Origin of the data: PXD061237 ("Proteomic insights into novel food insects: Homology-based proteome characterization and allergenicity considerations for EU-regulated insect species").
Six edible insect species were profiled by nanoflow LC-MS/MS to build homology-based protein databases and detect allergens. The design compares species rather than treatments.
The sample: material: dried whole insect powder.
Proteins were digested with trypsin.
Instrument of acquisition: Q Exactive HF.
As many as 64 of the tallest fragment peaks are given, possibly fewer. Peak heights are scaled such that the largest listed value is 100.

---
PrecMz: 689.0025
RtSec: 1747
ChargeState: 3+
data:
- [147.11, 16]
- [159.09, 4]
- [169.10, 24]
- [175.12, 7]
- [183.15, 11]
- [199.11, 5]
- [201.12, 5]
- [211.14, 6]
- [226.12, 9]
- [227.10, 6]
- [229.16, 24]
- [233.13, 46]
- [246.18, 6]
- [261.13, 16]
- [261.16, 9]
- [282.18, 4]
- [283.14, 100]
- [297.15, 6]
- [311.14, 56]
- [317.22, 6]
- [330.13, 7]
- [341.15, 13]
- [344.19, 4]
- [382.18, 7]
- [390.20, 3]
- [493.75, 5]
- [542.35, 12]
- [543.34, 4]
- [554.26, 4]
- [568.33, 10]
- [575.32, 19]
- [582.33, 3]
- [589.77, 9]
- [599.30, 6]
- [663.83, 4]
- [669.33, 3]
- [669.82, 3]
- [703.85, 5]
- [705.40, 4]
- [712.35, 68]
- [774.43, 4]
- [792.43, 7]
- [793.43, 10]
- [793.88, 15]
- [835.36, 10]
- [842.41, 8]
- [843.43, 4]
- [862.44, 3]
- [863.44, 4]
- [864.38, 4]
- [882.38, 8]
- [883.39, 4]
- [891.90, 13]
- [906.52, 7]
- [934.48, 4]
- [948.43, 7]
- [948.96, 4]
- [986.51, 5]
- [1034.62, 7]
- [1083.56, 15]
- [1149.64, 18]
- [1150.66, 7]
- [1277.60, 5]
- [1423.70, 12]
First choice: FYAPYPENPH(+57.02)SYPQAVK
Posterior probability: 90%
Lower-ranked matches: -
Chemical formula: C98H133N23O27
Monoisotopic mass: 2063.9741 Da
Matched intensity: 67%
Backbone bonds with an ion: 13 of 16
Stretches of unproven order: F1-Y2, Y12-Q14
Annotation:
| m/z | ion |
|---|---|
| 283.14 | a2 |
| 712.35 | y12++ |
| 311.14 | b2 |
| 233.13 | internal PY-CO |
| 169.10 | internal AP |
| 229.16 | y2-NH3 |
| 261.13 | internal PY |
| 147.11 | y1 |
| 793.88 | y13++ |
| 1083.56 | y9 |
| 341.15 | internal PEN |
| 1423.70 | y12 |
| 226.12 | internal PQ |
| 842.41 | y14++ |
| 792.43 | y7 |
| 382.18 | b3 |
| 227.10 | internal PE |
| 317.22 | y3 |
| 246.18 | y2 |
| 599.30 | y10++ |
| 297.15 | internal PQA |
| 493.75 | y8++ |
| 986.51 | y8 |
| 199.11 | internal PE-CO |
| 703.85 | y12-NH3++ |
| 705.40 | y6 |
| 663.83 | y11++ |
| 774.43 | y7-H2O |